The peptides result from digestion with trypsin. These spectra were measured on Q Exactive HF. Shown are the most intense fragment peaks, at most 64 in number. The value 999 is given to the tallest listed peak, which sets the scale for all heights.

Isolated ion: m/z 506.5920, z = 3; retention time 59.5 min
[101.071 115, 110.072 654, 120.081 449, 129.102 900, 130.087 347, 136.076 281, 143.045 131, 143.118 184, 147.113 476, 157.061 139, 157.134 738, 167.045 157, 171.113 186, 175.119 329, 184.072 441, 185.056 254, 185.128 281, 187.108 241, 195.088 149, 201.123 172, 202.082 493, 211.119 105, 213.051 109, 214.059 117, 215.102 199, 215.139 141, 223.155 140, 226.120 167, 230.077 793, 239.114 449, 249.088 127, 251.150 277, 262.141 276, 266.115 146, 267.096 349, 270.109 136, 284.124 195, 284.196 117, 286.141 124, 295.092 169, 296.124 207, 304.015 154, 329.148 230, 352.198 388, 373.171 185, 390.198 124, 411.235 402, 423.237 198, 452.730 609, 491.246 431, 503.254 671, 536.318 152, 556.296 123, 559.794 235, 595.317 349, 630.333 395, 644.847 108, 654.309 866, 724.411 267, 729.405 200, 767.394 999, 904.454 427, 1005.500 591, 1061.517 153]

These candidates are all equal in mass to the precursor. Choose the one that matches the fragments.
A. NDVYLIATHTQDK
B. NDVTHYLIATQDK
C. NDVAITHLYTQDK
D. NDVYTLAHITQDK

C - NDVAITHLYTQDK.

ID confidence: 0.99
Ion assignments:
- y6, 767.394
- y1-18, 129.102
- y5, 654.309
- b2, 230.077
- internal AI-28, 157.134
- y8^2, 503.254
- imm(H), 110.072
- y7^2, 452.730
- y8, 1005.500
- a2, 202.082
- y1, 147.113
- internal TH, 239.114
- y4, 491.246
- y7, 904.454
- internal ITH, 352.198
- y10^2, 595.317
- y1-17, 130.087
- internal AI, 185.128
- imm(Y), 136.076
- internal HL, 251.150
- y2, 262.141
- internal DV-28, 187.108
- y9^2, 559.794
- b3, 329.148
- internal DV, 215.102
- internal AITH, 423.237
- internal VA, 171.113
- y3-17, 373.171
- internal VA-28, 143.118
- internal IT, 215.139
- internal HL-28, 223.155
- internal DVA, 286.141
- y3, 390.198
- internal VAI, 284.196
- imm(Q), 101.071
- b2-17, 213.051
- y11^2, 644.847
- internal TH-28, 211.119